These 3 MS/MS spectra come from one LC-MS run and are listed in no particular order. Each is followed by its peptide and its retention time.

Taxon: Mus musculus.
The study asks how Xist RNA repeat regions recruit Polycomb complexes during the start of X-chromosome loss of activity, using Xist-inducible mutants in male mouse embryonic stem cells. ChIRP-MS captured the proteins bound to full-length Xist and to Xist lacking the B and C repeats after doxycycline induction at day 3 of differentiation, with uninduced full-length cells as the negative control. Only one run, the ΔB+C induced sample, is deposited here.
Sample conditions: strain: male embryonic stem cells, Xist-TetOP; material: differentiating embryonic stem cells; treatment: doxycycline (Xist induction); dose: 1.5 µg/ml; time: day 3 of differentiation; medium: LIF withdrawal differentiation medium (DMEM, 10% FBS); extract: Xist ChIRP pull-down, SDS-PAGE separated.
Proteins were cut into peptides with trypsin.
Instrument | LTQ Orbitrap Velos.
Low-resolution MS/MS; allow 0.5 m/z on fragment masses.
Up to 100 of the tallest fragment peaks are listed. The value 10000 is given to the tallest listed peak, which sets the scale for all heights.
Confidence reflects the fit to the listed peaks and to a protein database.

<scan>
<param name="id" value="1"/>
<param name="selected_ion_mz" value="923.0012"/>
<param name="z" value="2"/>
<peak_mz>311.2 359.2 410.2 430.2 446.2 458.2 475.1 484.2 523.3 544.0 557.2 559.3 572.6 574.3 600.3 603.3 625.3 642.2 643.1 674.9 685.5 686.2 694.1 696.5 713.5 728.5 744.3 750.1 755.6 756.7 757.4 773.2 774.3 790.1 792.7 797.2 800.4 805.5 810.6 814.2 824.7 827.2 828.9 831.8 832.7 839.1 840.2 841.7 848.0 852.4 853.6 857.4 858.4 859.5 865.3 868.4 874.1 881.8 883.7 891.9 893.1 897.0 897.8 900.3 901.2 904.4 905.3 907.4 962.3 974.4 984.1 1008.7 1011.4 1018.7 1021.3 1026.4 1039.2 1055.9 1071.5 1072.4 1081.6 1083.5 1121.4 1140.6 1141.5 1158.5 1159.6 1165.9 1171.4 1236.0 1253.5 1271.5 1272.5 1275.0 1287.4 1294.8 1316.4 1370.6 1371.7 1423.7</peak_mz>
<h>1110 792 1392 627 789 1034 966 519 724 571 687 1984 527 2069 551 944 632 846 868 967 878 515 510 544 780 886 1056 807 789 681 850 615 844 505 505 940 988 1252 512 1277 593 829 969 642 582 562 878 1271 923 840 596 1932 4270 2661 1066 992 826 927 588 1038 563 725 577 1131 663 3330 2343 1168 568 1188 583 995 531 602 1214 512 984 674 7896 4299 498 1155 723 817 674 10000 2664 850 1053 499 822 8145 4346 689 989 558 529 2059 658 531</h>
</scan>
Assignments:
y3 359.2
b5-NH3 458.2
b5 475.1
b6-NH3 557.2
y5 559.3
b6 574.3
b8-NH3 757.4
b8 774.3
b15^2 800.4
y8 974.4
y9 1071.5
y9+i 1072.4
y10 1158.5
y10+i 1159.6
b11 1171.4
y11-H2O 1253.5
y11 1271.5
y11+i 1272.5
y12 1370.6
y12+i 1371.7
y13-H2O 1423.7
Assignment: AFQGAVISPHYDSLLVK
Estimated probability: 99%
Alternative assignments: none close
Elution time: 51.8 minutes

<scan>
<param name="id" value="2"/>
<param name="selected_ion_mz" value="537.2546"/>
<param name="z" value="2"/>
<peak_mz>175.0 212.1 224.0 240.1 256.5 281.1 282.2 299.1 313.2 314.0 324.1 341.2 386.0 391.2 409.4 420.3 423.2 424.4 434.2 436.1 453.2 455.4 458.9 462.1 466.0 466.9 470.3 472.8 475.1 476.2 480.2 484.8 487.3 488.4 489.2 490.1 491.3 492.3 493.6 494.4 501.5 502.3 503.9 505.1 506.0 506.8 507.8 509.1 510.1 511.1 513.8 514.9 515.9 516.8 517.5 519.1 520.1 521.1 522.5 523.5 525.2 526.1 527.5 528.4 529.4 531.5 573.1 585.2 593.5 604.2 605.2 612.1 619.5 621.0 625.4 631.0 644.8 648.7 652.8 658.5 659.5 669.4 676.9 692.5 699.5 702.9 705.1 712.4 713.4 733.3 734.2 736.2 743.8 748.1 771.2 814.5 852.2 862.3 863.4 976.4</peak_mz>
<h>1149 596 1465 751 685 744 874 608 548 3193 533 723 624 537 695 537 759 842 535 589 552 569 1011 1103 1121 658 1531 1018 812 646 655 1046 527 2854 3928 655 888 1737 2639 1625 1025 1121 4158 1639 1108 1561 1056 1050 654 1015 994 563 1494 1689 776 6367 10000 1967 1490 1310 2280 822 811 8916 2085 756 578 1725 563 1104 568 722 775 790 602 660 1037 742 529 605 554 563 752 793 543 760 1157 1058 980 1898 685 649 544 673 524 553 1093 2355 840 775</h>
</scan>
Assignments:
y1 175.0
b2 212.1
a3 313.2
b3-NH3 324.1
b3 341.2
y3 489.2
y3+i 490.1
parent-H2O^2 528.4
b5 585.2
y4 604.2
y4+i 605.2
y5 733.3
y5+i 734.2
b6 771.2
y6 862.3
y6+i 863.4
y7 976.4
Assignment: PNEEDWKR
Estimated probability: 99%
Alternative assignments: none close
Elution time: 30.2 minutes

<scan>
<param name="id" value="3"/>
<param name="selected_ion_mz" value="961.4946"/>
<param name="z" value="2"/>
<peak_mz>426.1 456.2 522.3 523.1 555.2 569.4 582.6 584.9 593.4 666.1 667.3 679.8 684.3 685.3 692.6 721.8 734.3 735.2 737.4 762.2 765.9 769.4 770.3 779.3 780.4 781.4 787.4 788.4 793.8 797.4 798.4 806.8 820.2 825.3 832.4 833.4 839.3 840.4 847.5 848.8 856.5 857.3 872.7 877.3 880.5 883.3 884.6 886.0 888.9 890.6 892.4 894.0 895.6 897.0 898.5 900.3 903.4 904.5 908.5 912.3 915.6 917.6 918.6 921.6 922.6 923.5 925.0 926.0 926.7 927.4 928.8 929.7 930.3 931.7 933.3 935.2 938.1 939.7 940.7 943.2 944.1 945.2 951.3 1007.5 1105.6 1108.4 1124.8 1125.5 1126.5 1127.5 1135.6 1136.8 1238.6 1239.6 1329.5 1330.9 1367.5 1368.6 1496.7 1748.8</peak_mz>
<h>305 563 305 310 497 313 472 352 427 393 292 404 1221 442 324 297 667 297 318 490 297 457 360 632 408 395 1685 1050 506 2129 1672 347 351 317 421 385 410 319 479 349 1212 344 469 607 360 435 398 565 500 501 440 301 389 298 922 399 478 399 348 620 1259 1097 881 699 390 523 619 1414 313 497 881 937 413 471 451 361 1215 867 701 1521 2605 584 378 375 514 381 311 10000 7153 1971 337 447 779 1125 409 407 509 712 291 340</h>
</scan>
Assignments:
y4 522.3
b5 555.2
y5 593.4
b6 684.3
b6+i 685.3
b7-H2O 779.3
y7 787.4
y7+i 788.4
b7 797.4
y15^2 856.5
y8 915.6
b9 1007.5
y10 1125.5
y10+i 1126.5
b10 1135.6
y11 1238.6
y13 1496.7
Assignment: PLSQEEIPLQGHAFEAR
Estimated probability: 99%
Alternative assignments: none close
Elution time: 43.1 minutes